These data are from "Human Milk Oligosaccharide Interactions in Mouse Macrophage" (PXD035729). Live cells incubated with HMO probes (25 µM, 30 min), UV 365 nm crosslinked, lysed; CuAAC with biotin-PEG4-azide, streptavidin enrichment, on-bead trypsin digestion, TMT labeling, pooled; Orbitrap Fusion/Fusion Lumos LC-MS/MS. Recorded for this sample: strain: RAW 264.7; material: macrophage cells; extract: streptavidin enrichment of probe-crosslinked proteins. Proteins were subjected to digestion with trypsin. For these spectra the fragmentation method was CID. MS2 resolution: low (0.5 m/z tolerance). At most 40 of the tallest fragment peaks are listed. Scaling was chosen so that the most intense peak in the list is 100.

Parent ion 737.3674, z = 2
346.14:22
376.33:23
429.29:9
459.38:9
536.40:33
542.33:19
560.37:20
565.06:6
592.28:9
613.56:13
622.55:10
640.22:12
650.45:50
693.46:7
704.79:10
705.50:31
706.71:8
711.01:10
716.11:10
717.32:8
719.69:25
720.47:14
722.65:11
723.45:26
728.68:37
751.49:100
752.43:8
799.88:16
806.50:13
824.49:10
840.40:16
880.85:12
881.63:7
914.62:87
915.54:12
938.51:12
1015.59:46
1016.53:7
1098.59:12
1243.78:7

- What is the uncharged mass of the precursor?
  Take the m/z, subtract 1.00728, multiply what remains by 2, and you get 1472.720 Da.

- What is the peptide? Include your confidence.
  VMDLTYTNC[Carbamidomethyl]K[TMT6plex]
Match probability: 0.99

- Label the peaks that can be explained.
  b3 346.14, y1 376.33, b4 459.38, y2 536.40, b5-H2O 542.33, b5 560.37, y7²⁺ 565.06, y8-H2O²⁺ 613.56, y8²⁺ 622.55, y3 650.45, b6-H2O 705.50, b6 723.45, precursor-H2O²⁺ 728.68, y4 751.49, y4 isotope 752.43, b7-H2O 806.50, b7 824.49, y5 914.62, y5 isotope 915.54, b8 938.51, y6 1015.59, y6 isotope 1016.53, b9 1098.59, y8 1243.78

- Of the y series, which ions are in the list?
  y1, y2, y3, y4, y5, y6, y7 and y8.

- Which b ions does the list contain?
  b3, b4, b5, b6, b7, b8 and b9.

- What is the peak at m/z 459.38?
  You are looking at b4 at m/z 459.38, which corresponds to the first 4 residues (VMDL), charge 1+.